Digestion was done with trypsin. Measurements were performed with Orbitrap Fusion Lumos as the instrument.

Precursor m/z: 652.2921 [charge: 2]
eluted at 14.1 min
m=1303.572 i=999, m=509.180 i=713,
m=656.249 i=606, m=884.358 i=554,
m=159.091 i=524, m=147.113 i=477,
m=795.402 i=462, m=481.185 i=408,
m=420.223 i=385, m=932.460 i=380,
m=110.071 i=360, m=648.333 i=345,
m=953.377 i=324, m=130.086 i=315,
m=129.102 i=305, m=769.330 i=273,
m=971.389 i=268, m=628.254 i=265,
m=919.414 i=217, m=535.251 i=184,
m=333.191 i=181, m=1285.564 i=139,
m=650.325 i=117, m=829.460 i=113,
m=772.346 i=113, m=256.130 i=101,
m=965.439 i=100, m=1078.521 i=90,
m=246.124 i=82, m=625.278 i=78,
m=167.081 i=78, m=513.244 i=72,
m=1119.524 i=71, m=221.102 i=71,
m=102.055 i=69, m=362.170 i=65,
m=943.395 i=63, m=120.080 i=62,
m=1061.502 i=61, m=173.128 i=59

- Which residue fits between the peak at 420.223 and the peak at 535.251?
  The match is aspartate (D): gap 115.028, residue mass 115.027.

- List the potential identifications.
  * [Gln->pyro-Glu]-QMEHFLDSWK, high

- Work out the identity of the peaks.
  immonium E: 102.055
immonium H: 110.071
immonium F: 120.080
y1-H2O: 129.102
y1-NH3: 130.086
y1: 147.113
immonium W: 159.091
y2: 333.191
y3: 420.223
a4: 481.185
b4: 509.180
internal-HFLD: 513.244
y4: 535.251
a5: 628.254
y5: 648.333
b5: 656.249
b6: 769.330
y6: 795.402
b7: 884.358
y7: 932.460
a8: 943.395
b8-H2O: 953.377
b8: 971.389
y8: 1061.502
prec: 1303.572